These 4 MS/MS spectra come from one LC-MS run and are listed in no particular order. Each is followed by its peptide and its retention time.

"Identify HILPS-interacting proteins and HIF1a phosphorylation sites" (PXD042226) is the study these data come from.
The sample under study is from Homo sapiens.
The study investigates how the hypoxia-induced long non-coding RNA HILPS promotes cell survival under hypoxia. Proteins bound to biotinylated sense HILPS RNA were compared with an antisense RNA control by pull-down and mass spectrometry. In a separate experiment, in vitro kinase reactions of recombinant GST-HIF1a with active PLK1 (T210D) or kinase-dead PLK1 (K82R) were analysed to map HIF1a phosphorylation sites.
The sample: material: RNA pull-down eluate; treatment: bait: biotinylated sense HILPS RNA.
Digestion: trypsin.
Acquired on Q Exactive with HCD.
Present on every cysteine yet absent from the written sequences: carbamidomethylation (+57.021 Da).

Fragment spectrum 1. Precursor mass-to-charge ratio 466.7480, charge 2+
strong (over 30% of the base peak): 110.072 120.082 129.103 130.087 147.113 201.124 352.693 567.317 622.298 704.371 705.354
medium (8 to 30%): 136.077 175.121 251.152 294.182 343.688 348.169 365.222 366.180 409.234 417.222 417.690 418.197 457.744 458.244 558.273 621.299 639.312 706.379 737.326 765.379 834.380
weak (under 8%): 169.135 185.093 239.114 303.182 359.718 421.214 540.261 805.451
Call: DLHTTAFK, very high, 99%
Labelled peaks: 147.11: y1, 294.18: y2, 365.22: y3, 567.32: y5, 704.37: y6, 352.69: y6++, 409.23: y7++, 366.18: b3, 639.31: b6, 129.10: y1-H2O, 130.09: y1-NH3, 343.69: y6-H2O++, 348.17: b3-H2O, 621.30: b6-H2O, 201.12: a2, 457.74: prec-H2O++, 239.11: internal-HT, 251.15: internal-LH, 110.07: immonium H, 120.08: immonium F
Recorded at 51.6 min

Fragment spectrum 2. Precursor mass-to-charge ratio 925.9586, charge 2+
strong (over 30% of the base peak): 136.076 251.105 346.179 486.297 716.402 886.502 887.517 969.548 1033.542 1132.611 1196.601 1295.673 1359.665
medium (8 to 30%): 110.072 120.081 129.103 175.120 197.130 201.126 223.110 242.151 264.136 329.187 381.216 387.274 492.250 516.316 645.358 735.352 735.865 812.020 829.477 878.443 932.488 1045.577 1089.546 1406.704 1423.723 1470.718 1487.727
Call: YSLQYYM(ox)GLAEELVR, very high, 99%
Labelled peaks: 175.12: y1, 387.27: y3, 516.32: y4, 645.36: y5, 716.40: y6, 829.48: y7, 886.50: y8, 1033.54: y9, 1196.60: y10, 1359.67: y11, 1487.73: y12, 251.11: b2, 492.25: b4, 969.55: y9-CH4SO, 1132.61: y10-CH4SO, 1295.67: y11-CH4SO, 1423.72: y12-CH4SO, 1470.72: y12-NH3, 735.35: y12-H2O++, 735.87: y12-NH3++, 346.18: b3-H2O, 223.11: a2, 201.13: internal-SL, 242.15: internal-LQ, 136.08: immonium Y
Recorded at 102.7 min

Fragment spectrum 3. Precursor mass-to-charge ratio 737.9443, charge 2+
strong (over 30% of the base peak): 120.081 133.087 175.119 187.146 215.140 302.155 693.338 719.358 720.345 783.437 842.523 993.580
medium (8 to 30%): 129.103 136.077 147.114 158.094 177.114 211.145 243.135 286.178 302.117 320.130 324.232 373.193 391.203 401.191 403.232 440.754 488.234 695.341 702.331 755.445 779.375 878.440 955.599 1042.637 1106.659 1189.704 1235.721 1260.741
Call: TLAFSIPILMQLK, very high, 99%
Labelled peaks: 147.11: y1, 842.52: y7, 955.60: y8, 1042.64: y9, 1189.70: y10, 1260.74: y11, 215.14: b2, 286.18: b3, 129.10: y1-H2O, 187.15: a2, 324.23: internal-IPI, 373.19: internal-LMQ, 120.08: immonium F
Recorded at 109.3 min

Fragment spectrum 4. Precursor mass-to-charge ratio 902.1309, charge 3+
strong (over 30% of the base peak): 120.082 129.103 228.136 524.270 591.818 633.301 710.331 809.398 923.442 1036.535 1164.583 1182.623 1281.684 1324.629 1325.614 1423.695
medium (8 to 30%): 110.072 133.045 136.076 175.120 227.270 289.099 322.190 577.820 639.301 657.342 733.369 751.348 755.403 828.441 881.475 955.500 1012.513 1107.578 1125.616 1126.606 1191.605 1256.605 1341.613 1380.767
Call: VQAEKPDIMLGVVCGALNVADAMFR, very high, 99%
Labelled peaks: 175.12: y1, 322.19: y2, 524.27: y4, 639.30: y5, 710.33: y6, 809.40: y7, 923.44: y8, 1036.54: y9, 1107.58: y10, 1164.58: y11, 1324.63: y12, 1423.70: y13, 228.14: b2, 881.48: b8, 1012.51: b9, 1125.62: b10, 1182.62: b11, 591.82: b11++, 1281.68: b12, 1380.77: b13, 751.35: b7-NH3, 1256.61: b24-H2O++, 289.10: internal-CGA, 120.08: immonium F, 133.05: immonium C(cam)
Recorded at 111.5 min